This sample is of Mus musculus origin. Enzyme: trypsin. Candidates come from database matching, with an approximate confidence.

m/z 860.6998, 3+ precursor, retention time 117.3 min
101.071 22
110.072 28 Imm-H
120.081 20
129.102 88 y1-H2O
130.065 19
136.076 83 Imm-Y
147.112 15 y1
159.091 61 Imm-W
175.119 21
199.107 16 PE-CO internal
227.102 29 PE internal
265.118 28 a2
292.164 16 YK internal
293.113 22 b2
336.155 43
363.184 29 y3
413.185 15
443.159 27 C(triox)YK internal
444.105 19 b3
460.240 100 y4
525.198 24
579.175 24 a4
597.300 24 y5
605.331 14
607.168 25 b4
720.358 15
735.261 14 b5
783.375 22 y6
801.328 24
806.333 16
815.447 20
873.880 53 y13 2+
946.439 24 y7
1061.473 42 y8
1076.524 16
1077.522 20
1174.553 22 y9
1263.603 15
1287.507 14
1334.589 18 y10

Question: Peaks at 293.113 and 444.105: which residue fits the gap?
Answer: The interval measures 150.992 and matches cysteine (C) with trioxidation, residue mass 150.994.

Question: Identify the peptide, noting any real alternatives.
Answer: YEC(triox)YKVPEWC(cam)LDYWHPSEK, probable, 90%